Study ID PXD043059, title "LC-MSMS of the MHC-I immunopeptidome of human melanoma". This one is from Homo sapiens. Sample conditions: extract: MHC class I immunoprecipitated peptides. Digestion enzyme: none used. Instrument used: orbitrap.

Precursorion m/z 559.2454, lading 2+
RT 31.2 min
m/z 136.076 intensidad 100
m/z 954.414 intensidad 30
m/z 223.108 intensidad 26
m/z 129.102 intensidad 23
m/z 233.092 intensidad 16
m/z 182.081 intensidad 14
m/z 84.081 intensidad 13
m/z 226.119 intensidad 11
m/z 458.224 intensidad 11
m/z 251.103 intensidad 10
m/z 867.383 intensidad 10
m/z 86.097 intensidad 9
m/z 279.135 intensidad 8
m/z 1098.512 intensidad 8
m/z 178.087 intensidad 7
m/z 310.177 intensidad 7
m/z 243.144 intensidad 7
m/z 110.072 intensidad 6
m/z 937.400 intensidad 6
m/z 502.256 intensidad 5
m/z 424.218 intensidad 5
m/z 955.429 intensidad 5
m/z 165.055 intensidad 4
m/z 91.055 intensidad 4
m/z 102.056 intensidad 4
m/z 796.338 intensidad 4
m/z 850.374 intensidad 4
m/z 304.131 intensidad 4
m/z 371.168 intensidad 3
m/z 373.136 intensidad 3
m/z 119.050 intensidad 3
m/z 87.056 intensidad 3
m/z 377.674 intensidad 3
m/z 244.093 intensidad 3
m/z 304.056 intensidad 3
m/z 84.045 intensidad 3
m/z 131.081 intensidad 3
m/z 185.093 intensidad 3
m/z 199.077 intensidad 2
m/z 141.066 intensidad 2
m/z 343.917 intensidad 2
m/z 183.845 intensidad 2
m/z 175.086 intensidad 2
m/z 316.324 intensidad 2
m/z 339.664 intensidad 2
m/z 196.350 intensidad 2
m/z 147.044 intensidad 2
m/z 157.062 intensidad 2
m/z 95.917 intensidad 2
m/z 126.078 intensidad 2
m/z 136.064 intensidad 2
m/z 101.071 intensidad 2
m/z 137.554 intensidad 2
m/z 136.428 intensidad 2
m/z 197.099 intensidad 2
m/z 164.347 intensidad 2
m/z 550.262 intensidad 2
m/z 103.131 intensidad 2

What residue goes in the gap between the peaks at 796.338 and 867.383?
Subtraction gives 71.045, which matches the residue mass of alanine (A) (71.037).

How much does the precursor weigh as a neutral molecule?
The calculation (m/z − 1.00728) × 2 returns 1116.476 Da.

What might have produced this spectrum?
YSANEENKY 99%

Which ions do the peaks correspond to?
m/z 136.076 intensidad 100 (Imm-Y)
m/z 954.414 intensidad 30 (y8)
m/z 223.108 intensidad 26 (a2)
m/z 129.102 intensidad 23 (?)
m/z 233.092 intensidad 16 (b2-H2O)
m/z 182.081 intensidad 14 (y1)
m/z 84.081 intensidad 13 (Imm-K-NH3)
m/z 226.119 intensidad 11 (?)
m/z 458.224 intensidad 11 (?)
m/z 251.103 intensidad 10 (b2)
m/z 867.383 intensidad 10 (y7)
m/z 86.097 intensidad 9 (?)
m/z 279.135 intensidad 8 (?)
m/z 1098.512 intensidad 8 (?)
m/z 178.087 intensidad 7 (?)
m/z 310.177 intensidad 7 (y2)
m/z 243.144 intensidad 7 (internal NK)
m/z 110.072 intensidad 6 (?)
m/z 937.400 intensidad 6 (?)
m/z 502.256 intensidad 5 (?)
m/z 424.218 intensidad 5 (y3)
m/z 955.429 intensidad 5 (?)
m/z 165.055 intensidad 4 (?)
m/z 91.055 intensidad 4 (?)
m/z 102.056 intensidad 4 (Imm-E)
m/z 796.338 intensidad 4 (y6)
m/z 850.374 intensidad 4 (?)
m/z 304.131 intensidad 4 (b3-H2O)
m/z 371.168 intensidad 3 (?)
m/z 373.136 intensidad 3 (internal NEE)
m/z 119.050 intensidad 3 (?)
m/z 87.056 intensidad 3 (Imm-N)
m/z 377.674 intensidad 3 (?)
m/z 244.093 intensidad 3 (internal NE)
m/z 304.056 intensidad 3 (?)
m/z 84.045 intensidad 3 (Imm-E-H2O)
m/z 131.081 intensidad 3 (?)
m/z 185.093 intensidad 3 (?)
m/z 199.077 intensidad 2 (?)
m/z 141.066 intensidad 2 (?)
m/z 343.917 intensidad 2 (?)
m/z 183.845 intensidad 2 (?)
m/z 175.086 intensidad 2 (?)
m/z 316.324 intensidad 2 (?)
m/z 339.664 intensidad 2 (?)
m/z 196.350 intensidad 2 (?)
m/z 147.044 intensidad 2 (?)
m/z 157.062 intensidad 2 (?)
m/z 95.917 intensidad 2 (?)
m/z 126.078 intensidad 2 (?)
m/z 136.064 intensidad 2 (?)
m/z 101.071 intensidad 2 (?)
m/z 137.554 intensidad 2 (?)
m/z 136.428 intensidad 2 (?)
m/z 197.099 intensidad 2 (?)
m/z 164.347 intensidad 2 (?)
m/z 550.262 intensidad 2 (?)
m/z 103.131 intensidad 2 (?)

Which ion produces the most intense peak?
Ion: Imm-Y. m/z: 136.076. Corresponds to the immonium ion of tyrosine.

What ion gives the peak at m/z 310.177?
The peak at m/z 310.177 is y2: the last 2 residues (KY), charge 1+.

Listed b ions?
b2.